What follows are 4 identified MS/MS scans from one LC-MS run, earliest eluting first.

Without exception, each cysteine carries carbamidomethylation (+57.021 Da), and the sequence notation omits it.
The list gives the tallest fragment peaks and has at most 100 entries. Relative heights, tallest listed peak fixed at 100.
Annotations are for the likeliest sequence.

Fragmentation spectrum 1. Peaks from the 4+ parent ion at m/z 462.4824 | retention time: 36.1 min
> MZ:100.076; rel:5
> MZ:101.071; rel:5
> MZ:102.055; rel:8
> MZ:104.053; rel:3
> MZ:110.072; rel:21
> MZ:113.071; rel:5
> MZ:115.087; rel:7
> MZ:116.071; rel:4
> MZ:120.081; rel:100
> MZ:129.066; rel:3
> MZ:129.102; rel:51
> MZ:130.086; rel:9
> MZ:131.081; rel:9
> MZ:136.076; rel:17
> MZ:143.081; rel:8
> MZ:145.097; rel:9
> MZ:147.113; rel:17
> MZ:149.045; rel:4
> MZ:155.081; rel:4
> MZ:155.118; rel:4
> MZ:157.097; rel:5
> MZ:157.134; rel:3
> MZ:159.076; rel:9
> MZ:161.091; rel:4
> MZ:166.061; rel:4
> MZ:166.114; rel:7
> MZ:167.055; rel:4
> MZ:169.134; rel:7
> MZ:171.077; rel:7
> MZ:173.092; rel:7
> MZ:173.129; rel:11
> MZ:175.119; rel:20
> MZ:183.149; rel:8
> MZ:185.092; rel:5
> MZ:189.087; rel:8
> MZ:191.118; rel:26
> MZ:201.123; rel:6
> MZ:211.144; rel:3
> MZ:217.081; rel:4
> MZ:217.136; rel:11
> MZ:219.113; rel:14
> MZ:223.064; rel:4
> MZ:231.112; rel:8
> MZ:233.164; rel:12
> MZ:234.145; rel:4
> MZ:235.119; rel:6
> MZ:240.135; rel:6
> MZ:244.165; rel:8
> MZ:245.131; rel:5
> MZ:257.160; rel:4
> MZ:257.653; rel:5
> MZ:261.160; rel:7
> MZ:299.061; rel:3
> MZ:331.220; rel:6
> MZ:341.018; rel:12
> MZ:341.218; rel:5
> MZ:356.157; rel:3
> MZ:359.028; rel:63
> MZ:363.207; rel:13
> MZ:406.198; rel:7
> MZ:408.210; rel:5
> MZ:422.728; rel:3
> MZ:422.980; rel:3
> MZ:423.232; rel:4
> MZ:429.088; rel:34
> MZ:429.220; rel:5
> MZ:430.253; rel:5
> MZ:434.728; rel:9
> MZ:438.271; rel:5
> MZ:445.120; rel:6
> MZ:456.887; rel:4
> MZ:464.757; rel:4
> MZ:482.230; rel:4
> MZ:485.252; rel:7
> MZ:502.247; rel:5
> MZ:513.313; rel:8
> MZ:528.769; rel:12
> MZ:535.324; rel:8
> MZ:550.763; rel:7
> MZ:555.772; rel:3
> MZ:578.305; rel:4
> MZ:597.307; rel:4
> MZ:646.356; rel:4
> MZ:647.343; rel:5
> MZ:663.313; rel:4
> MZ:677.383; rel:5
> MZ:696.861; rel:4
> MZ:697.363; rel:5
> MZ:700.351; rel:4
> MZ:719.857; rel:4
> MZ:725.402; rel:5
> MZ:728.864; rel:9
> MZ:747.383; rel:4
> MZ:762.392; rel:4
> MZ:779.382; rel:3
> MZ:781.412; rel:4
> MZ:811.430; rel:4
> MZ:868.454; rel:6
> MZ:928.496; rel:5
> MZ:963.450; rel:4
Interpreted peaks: y1 +K = 147.113 | y2 +S = 234.145 | y3++ +S = 161.091 | y4 +S = 408.210 | y6 +GL = 578.305 | y9 +HM[Oxidation]T = 963.450 | y9++ = 482.230 | y10++ +H = 550.763 | y13++ +SLV = 700.351 | y14++ +G = 728.864 | y15++ +T = 779.382 | b2 +FA = 219.113 | y1-H2O = 129.102 | y1-NH3 = 130.086 | y8-CH4SO = 762.392 | y14-CH4SO++ = 696.861 | y14-H2O++ = 719.857 | y15-CH4SO++ = 747.383 | a2 = 191.118 | immonium M = 104.053 | immonium H = 110.072 | immonium F = 120.081 | y14-CH4SO++ 13C = 697.363
Best hit: FAATGSLVHHM[Oxidation]TGLSSSK, probability 0.99

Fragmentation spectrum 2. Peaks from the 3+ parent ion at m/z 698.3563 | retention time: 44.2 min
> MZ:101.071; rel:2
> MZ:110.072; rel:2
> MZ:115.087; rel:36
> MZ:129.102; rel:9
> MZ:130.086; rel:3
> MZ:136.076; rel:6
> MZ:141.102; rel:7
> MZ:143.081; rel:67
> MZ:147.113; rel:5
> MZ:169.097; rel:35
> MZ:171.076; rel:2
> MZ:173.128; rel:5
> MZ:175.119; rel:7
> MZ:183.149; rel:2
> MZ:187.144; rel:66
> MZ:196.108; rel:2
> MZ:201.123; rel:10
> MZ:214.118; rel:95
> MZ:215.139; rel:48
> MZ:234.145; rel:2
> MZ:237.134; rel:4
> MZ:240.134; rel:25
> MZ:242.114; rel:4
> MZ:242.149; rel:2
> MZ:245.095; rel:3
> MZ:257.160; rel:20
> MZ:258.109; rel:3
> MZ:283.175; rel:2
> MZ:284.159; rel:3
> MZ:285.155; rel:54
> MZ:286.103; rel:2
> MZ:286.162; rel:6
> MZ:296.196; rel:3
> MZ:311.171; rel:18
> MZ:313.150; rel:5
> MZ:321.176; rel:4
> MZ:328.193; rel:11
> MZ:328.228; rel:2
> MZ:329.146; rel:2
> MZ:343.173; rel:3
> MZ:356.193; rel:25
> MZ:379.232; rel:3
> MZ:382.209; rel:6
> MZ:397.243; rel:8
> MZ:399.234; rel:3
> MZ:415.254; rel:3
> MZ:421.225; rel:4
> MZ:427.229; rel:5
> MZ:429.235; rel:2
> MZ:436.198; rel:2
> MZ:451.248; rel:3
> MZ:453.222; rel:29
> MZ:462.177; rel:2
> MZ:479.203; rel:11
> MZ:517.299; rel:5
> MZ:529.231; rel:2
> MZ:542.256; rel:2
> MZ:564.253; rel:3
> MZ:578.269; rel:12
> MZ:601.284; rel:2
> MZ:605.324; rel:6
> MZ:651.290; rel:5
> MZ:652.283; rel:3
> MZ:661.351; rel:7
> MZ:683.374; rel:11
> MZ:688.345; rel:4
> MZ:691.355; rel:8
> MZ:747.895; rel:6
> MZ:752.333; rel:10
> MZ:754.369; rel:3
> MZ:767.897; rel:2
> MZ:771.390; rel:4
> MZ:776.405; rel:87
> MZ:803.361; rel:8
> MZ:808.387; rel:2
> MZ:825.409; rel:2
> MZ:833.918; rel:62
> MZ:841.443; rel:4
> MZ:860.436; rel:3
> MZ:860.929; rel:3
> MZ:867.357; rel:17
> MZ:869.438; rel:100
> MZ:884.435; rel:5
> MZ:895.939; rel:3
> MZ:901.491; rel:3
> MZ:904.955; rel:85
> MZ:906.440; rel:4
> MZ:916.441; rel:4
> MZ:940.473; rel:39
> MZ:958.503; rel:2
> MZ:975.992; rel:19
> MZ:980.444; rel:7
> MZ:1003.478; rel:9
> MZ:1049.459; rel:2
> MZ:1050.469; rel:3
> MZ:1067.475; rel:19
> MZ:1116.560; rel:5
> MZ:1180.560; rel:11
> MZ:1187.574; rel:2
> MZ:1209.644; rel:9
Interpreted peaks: y1 +R = 175.119 | y4 +GCS = 479.203 | y5 +V = 578.269 | y6 +L = 691.355 | y8 +PL = 901.491 | y8++ = 451.248 | y12 = 1209.644 | y12++ = 605.324 | y13++ +R = 683.374 | y14++ +E = 747.895 | y15++ +G = 776.405 | y16++ +D = 833.918 | y17++ +A = 869.438 | y18++ +A = 904.955 | y19++ +A = 940.473 | y20++ +A = 975.992 | b2 +AA = 143.081 | b3 +A = 214.118 | b4 +A = 285.155 | b5 +A = 356.193 | b6 +A = 427.229 | b7 +D = 542.256 | y4-NH3 = 462.177 | y15-NH3++ = 767.897 | y16-NH3++ = 825.409 | y17-H2O++ = 860.436 | y17-NH3++ = 860.929 | b3-H2O = 196.108 | a2 = 115.087 | a4 = 257.160 | a6 = 399.234 | int(AAD) = 258.109 | int(AAAD) = 329.146 | int(GER) = 343.173
Best hit: AAAAAADGERPGPGPLLVGCSR, probability 0.99

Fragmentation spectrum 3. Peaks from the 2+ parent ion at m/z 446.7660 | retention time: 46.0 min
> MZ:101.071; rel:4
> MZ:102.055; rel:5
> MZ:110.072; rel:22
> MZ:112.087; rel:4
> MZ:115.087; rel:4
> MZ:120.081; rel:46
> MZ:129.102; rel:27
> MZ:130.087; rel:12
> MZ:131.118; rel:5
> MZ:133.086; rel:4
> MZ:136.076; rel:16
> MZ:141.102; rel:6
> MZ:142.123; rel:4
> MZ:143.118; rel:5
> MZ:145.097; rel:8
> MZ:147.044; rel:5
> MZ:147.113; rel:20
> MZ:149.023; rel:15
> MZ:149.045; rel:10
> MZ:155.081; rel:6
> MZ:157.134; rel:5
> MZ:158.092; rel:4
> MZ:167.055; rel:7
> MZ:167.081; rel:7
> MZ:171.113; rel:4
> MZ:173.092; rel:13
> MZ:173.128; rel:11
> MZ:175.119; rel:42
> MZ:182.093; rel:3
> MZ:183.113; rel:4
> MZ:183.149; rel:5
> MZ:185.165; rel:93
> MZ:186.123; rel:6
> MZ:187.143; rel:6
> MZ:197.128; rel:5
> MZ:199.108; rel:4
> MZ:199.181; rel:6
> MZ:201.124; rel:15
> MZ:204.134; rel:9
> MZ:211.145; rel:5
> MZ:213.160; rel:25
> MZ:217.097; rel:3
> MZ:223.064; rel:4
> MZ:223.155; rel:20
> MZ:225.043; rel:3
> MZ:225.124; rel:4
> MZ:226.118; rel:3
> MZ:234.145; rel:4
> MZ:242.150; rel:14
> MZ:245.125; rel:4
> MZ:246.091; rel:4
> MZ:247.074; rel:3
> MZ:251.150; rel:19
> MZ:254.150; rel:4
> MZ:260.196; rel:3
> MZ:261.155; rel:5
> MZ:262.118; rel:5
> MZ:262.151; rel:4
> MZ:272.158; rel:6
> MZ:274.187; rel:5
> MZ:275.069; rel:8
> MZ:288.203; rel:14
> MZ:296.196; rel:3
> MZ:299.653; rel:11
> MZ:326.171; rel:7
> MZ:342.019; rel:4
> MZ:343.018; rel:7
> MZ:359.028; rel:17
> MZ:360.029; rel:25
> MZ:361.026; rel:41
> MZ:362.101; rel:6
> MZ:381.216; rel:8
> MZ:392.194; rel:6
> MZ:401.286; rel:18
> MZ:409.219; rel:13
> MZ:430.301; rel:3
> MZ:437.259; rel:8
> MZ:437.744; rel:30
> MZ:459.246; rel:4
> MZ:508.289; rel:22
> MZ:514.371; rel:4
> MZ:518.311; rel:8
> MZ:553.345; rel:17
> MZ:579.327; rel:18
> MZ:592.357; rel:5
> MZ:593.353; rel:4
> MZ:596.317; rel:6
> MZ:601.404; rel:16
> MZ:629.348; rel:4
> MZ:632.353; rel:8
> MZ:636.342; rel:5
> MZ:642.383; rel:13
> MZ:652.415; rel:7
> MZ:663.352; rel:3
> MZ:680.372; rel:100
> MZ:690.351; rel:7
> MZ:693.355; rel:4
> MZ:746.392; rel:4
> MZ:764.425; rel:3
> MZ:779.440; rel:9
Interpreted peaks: y1 +R = 175.119 | y2 +S = 262.151 | y3 +F = 409.219 | y4 +V = 508.289 | y5 +A = 579.327 | y6 +T = 680.372 | y7 +V = 779.440 | b2 +LV = 213.160 | y1-NH3 = 158.092 | y2-NH3 = 245.125 | y3-NH3 = 392.194 | y6-NH3 = 663.352 | y7-H2O++ = 381.216 | b3-H2O = 296.196 | a2 = 185.165 | int(VTA-H2O) = 254.150 | int(VTA) = 272.158 | immonium R-NH3 = 112.087 | immonium F = 120.081
Best hit: LVTAVFSR, probability 0.99

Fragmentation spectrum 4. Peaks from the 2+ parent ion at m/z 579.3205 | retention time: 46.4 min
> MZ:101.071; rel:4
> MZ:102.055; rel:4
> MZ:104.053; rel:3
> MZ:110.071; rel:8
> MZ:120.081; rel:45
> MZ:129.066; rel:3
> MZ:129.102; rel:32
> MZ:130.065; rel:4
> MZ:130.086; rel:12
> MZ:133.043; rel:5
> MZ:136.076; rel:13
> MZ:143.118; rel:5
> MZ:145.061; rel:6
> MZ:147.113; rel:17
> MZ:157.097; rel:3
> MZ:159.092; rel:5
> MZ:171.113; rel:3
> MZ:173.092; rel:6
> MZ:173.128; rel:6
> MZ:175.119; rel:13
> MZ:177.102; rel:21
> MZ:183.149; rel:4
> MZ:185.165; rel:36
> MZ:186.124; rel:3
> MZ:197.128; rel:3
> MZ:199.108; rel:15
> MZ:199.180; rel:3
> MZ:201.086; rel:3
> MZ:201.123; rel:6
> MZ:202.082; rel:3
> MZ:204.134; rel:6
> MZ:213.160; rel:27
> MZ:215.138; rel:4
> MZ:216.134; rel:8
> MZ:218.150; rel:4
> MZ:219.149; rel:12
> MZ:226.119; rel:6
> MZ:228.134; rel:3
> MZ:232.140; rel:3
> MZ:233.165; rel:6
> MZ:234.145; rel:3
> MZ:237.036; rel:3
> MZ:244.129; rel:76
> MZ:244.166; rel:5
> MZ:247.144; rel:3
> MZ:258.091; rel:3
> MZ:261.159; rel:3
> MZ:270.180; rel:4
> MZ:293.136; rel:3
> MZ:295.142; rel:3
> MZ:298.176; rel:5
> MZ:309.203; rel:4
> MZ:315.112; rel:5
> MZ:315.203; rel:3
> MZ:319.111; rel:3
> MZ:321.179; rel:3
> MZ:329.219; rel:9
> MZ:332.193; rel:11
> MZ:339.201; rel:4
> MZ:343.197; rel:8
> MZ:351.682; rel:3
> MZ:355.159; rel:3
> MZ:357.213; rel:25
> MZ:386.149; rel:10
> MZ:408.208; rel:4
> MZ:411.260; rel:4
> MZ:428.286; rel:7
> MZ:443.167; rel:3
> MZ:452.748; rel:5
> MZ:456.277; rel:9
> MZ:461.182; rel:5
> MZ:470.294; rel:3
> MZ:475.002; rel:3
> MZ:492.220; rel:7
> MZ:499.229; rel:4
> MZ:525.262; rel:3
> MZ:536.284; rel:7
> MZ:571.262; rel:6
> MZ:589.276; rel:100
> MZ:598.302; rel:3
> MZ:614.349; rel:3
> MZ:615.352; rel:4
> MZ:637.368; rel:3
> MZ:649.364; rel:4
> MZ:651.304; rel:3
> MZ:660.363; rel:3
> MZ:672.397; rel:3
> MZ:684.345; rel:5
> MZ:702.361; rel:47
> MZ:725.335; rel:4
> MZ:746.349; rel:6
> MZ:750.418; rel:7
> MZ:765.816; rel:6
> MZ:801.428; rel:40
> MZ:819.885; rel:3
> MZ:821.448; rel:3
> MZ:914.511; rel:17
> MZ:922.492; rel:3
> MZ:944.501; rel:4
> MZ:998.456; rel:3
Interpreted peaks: y1 +K = 147.113 | y2 +G = 204.134 | y4 +GA = 332.193 | y5 +C = 492.220 | y6 +P = 589.276 | y6++ = 295.142 | y7 +L = 702.361 | y7++ = 351.682 | y8 +V = 801.428 | y9 +I = 914.511 | b2 +SG = 145.061 | b3 +V = 244.129 | b4 +I = 357.213 | b5 +V = 456.277 | y1-H2O = 129.102 | y1-NH3 = 130.086 | y2-H2O = 186.124 | b3-H2O = 226.119 | b4-H2O = 339.201 | a3 = 216.134 | a4 = 329.219 | a5 = 428.286 | int(GA-CO) = 101.071 | int(GA) = 129.066 | int(GV) = 157.097 | int(VI-CO) = 185.165 | int(VI) = 213.160 | int(PC) = 258.091 | int(GVI) = 270.180 | int(PCG) = 315.112 | int(PCGA) = 386.149 | int(PCGAG) = 443.167 | immonium C(cam) = 133.043
Best hit: SGVIVLPCGAGK, probability 0.99

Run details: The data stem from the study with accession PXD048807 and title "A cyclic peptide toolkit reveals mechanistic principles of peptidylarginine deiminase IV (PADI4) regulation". This sample is of Mus musculus origin. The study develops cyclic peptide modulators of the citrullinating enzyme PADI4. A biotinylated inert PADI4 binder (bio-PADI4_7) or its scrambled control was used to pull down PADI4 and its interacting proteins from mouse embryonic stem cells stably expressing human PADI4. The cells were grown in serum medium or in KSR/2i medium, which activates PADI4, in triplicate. The sample: strain: E14 mouse embryonic stem cells; material: cell lysate; genotype: stable expression of human PADI4; extract: cyclic peptide pull-down. The peptides result from digestion with trypsin. Spectra were acquired by HCD fragmentation; the instrument was Q Exactive.